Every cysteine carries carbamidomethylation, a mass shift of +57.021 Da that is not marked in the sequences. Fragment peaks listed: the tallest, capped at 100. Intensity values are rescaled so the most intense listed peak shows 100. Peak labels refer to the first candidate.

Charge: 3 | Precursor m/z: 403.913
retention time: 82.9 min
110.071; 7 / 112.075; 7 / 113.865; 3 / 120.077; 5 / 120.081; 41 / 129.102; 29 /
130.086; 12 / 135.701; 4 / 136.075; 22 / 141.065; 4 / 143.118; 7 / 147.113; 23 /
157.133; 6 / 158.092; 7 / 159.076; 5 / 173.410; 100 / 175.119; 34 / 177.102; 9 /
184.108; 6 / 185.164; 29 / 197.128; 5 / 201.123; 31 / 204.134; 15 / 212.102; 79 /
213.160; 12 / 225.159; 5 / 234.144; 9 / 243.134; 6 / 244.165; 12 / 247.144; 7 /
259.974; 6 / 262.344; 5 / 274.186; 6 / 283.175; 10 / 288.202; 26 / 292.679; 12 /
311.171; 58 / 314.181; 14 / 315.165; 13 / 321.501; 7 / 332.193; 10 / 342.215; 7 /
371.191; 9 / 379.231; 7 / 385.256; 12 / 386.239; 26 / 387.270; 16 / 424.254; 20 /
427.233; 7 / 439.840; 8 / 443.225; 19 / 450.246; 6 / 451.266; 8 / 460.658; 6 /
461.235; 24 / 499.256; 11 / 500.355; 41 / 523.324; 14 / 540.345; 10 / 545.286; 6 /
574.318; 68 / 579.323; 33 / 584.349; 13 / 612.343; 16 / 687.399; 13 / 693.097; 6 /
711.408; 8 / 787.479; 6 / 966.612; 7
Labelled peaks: y(1) = 147.11, y(2) = 204.13, y(3) = 332.19, y(4) = 461.24, y(5) = 574.32, y(6) = 687.40, b(2) = 213.16, b(4) = 424.25, b(5) = 523.32, y(1)-H2O = 129.10, y(1)-NH3 = 130.09, y(3)-H2O = 314.18, y(3)-NH3 = 315.17, y(4)-H2O = 443.23, a(2) = 185.16, int(VPN) = 311.17, int(LEQ) = 371.19
Likeliest peptide: IVPNVLLEQGK
P(correct): 0.99
PTMs: none; Elemental formula: C55H96N14O16; Monoisotopic mass: 1208.7129 Da; Share of listed intensity explained: 34%; Bonds covered: 8 of 10; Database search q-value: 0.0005; Protein: Citrate synthase, mitochondrial (CS, O75390); Species: Homo sapiens; Observed mass: 1208.717 Da; Order not shown by the fragments: I1-V2, P3-N4

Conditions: Source species: Homo sapiens. The sample was digested using trypsin. Data were collected with HCD fragmentation on Orbitrap Fusion.